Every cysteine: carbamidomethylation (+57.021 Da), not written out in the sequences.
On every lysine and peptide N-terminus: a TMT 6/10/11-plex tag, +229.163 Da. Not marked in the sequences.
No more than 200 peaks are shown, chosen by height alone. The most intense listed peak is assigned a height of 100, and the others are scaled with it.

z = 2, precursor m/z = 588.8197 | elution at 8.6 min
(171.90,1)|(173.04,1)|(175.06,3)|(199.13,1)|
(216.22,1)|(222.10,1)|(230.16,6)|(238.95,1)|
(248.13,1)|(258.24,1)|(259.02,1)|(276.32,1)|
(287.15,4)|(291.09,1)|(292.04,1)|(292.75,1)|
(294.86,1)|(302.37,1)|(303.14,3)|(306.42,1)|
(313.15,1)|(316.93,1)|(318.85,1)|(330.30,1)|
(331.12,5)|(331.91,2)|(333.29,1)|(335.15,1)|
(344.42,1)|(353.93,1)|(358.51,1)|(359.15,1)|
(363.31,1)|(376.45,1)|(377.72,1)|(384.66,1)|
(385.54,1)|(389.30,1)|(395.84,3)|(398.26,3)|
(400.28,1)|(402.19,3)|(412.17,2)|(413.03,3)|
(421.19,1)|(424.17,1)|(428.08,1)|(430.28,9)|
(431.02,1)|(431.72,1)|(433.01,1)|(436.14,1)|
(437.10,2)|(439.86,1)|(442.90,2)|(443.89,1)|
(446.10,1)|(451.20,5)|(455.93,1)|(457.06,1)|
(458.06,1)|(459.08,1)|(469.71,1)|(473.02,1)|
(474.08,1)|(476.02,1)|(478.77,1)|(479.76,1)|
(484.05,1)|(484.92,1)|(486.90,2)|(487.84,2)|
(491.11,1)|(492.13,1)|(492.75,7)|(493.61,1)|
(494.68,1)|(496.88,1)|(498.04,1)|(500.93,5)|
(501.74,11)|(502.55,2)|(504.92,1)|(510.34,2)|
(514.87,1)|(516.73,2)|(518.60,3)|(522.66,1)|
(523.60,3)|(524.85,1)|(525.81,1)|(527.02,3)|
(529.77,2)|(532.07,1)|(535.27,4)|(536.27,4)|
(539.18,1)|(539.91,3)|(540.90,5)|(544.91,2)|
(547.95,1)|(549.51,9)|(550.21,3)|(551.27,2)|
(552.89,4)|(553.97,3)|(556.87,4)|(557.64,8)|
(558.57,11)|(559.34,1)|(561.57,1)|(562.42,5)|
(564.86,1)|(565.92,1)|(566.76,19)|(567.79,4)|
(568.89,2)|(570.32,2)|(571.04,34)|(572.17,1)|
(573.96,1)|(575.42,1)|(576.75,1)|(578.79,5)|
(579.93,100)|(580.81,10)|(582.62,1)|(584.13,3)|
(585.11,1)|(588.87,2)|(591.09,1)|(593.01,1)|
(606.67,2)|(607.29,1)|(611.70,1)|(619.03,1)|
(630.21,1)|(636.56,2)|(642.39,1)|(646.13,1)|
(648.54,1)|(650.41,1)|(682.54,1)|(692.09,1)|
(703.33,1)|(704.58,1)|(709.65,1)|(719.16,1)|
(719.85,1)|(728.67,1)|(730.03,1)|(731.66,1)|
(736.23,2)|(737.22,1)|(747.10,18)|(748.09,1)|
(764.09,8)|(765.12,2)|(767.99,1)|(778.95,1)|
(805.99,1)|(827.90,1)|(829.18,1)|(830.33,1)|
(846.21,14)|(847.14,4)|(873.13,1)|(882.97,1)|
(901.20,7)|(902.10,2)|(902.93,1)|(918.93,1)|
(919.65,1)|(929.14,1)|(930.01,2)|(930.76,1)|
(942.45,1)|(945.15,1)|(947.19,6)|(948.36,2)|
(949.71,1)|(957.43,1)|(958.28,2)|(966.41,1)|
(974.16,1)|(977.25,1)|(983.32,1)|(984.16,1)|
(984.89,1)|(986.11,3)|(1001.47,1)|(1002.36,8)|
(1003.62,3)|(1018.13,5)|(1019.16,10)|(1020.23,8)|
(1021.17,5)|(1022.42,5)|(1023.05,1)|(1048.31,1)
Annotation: 175.06 y1, 303.14 a1, 331.12 b1, 402.19 a2, 413.03 y3, 430.28 b2, 501.74 b7²⁺, 527.02 y4, 579.93 p-H2O²⁺, 584.13 y5, 585.11 y5 isotope, 747.10 y6, 748.09 y6 isotope, 764.09 b5, 765.12 b5 isotope, 846.21 y7, 847.14 y7 isotope, 901.20 b6, 902.10 b6 isotope, 1002.36 b7
Likeliest peptide: TVYGNHTR (confidence 99%)
Calculated mass: 1175.6250 Da
Error: -0.1 ppm
Share of listed intensity explained: 36%
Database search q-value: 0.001
Measured neutral mass: 1175.625 Da
Stretches of unproven order: none

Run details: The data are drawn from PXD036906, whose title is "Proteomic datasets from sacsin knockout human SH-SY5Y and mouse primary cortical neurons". This one is from Mus musculus. Enzyme used for proteolysis: trypsin. Fragmentation was carried out by CID. Fragment m/z values are accurate only to about 0.5.